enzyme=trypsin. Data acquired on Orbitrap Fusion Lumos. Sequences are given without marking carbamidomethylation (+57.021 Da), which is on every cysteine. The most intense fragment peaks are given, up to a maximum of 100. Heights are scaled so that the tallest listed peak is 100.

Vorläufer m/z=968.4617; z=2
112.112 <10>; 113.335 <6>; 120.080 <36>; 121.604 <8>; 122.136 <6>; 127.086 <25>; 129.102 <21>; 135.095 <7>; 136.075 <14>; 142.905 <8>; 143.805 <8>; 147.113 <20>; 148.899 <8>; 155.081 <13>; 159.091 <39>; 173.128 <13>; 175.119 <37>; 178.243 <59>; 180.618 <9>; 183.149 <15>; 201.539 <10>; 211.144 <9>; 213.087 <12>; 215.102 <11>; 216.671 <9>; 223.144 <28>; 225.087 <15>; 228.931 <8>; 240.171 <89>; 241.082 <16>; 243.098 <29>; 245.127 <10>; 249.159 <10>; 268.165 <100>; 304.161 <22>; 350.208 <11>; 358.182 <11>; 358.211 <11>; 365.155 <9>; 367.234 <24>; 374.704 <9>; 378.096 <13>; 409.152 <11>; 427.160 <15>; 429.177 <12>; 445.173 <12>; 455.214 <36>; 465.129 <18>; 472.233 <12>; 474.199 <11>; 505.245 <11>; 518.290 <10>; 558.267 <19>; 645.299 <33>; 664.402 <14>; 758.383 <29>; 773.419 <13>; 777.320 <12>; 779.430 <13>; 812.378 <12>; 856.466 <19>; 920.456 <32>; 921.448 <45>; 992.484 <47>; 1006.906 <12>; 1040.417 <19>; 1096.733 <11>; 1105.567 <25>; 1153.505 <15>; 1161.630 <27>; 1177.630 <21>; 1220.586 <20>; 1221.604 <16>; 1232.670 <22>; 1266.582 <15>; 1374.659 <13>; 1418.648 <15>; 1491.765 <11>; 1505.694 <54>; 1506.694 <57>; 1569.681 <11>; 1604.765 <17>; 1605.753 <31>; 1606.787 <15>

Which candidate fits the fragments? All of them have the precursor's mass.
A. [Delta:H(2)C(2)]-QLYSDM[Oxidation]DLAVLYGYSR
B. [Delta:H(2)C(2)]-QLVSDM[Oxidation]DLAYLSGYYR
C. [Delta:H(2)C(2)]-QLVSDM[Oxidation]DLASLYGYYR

Candidate B. The matched b and y ions number 7 for A, 12 for B and 10 for C.

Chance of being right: 90%
Fragment annotation:
a1	127.086
immonium Y	136.075
b1	155.081
y1	175.119
a2	240.171
b2	268.165
b3-NH3	350.208
b3	367.234
DM[Oxidation]D internal	378.096
SDM[Oxidation]D internal	465.129
y4	558.267
y5	645.299
y6	758.383
y7	921.448
y8	992.484
y9	1105.567
y10	1220.586
b13-NH3	1418.648
y13-CH4SO	1505.694
y13-CH4SO 13C	1506.694
y13	1569.681
y14-CH4SO	1604.765